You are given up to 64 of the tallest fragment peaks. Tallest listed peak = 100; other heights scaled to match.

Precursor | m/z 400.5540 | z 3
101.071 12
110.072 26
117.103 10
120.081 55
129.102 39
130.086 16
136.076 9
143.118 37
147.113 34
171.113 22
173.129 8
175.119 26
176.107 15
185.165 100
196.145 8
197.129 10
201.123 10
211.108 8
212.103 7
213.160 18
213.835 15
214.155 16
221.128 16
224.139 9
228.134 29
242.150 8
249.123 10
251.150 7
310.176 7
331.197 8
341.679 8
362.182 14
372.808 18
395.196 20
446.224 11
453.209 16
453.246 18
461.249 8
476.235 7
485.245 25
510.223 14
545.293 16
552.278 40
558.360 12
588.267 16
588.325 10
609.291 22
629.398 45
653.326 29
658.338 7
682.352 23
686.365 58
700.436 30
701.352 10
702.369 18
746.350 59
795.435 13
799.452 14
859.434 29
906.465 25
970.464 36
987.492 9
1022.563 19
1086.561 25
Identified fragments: 147.113 y1 +K | 395.196 y3 +TM(+15.99) | 510.223 y4 +D | 609.291 y5 +V | 746.350 y6 +H | 859.434 y7 +I | 987.492 y8 +Q | 1086.561 y9 +V | 213.160 b2 +LV | 129.102 y1-H2O | 130.086 y1-NH3 | 331.197 y3-CH4SO | 446.224 y4-CH4SO | 545.293 y5-CH4SO | 682.352 y6-CH4SO | 795.435 y7-CH4SO | 970.464 y8-NH3 | 485.245 y8-H2O^2 | 1022.563 y9-CH4SO | 185.165 a2 | 453.209 int(HVDT) | 101.071 immonium Q | 110.072 immonium H
Potential peptides:
1) LVQIHVDTM(+15.99)K | confident
Mods: oxidation on M9; Molecular formula: C52H90N14O16S; Mass error: +1.8 ppm; Backbone bonds with an ion: 8 of 9; From protein: Deoxynucleoside triphosphate triphosphohydrolase SAMHD1 (SAMHD1, Q9Y3Z3); Species: Homo sapiens; Measured neutral mass: 1198.640 Da; Residues whose order the peaks leave open: T8-M9

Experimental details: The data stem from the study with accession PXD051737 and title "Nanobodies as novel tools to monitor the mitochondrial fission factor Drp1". The biological source of the sample is Homo sapiens. Experimental condition: strain: HEK293; material: cell lysate pull-down (bound fraction); extract: nanotrap immunoprecipitation. Enzyme: trypsin. The experiment used Q Exactive HF as its mass spectrometer. Charge deconvolution was applied to those fragments whose charge was readable.